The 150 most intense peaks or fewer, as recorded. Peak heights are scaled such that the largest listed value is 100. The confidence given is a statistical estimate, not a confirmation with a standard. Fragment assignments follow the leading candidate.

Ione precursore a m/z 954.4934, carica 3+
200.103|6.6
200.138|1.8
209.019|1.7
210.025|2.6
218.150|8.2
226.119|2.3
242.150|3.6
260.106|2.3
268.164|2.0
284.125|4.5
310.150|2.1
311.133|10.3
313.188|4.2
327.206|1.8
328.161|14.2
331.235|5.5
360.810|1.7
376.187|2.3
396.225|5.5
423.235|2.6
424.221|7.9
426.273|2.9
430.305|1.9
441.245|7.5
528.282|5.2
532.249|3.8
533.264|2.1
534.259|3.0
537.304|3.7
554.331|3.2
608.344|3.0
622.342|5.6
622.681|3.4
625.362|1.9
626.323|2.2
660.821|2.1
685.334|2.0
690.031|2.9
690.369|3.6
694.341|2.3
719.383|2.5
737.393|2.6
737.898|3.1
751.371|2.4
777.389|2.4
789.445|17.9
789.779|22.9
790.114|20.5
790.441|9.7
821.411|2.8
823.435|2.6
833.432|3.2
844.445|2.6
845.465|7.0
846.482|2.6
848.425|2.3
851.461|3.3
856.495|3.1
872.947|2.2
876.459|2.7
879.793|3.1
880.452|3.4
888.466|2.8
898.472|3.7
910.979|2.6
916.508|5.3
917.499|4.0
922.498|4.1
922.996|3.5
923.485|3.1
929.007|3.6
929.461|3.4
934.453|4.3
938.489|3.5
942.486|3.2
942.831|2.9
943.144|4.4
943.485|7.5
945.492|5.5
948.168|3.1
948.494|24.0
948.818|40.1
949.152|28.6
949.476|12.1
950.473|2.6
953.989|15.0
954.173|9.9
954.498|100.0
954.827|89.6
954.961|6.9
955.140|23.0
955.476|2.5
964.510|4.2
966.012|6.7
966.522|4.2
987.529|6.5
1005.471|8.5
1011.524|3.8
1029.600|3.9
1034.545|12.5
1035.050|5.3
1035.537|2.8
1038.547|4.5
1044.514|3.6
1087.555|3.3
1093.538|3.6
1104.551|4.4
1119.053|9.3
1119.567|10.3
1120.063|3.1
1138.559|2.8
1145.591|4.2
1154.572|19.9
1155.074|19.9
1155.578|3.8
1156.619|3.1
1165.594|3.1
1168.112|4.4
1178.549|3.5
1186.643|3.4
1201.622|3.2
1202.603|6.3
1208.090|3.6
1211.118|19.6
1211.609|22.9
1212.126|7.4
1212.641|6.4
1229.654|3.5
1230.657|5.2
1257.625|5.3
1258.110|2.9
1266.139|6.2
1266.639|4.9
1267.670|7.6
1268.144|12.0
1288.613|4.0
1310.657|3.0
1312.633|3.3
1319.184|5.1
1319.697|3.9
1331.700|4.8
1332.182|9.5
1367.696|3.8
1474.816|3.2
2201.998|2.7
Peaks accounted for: 218.150 (y2 +AK); 331.235 (y3 +L); 430.305 (y4 +V); 845.465 (y9); 423.235 (y9++); 916.508 (y10 +A); 987.529 (y11 +A); 1229.654 (y13 +NQ); 964.510 (y19++); 1119.053 (y22++ +SE(+21.98)A); 1154.572 (y23++ +A); 1211.118 (y24++ +L); 1267.670 (y25++ +I); 1331.700 (y26++ +Q); 200.103 (b2 +QA); 328.161 (b3 +Q); 441.245 (b4 +I); 554.331 (b5 +L); 625.362 (b6 +A); 934.453 (b9 +SE(+21.98)A); 1266.139 (b25++); 200.138 (y2-H2O); 1202.603 (y24-NH3++); 310.150 (b3-H2O); 311.133 (b3-NH3); 424.221 (b4-NH3); 537.304 (b5-NH3); 608.344 (b6-NH3); 751.371 (b14-H2O++); 929.461 (b17-NH3++); 1093.538 (b21-NH3++); 1208.090 (b24-NH3++); 1257.625 (b25-NH3++); 948.494 (parent-H2O+++); 954.498 (parent+++); 242.150 (int QI); 313.188 (int AQI); 426.273 (int AQIL); 954.827 (parent+++ M+1); 1155.074 (y23++ M+1); 1155.578 (y23++ M+2); 1230.657 (y13 M+1); 1266.639 (b25++ M+1)
Suggested sequence: QAQILASEAEKAEQINQAAGEASAVLAK and a sodium ion in place of a proton (+21.982 Da), position not fixed by the fragments 0.40
Observed mass: 2860.458 Da

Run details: The study's record names Homo sapiens and Mus musculus. Protein cleavage by trypsin. Instrument = Q Exactive.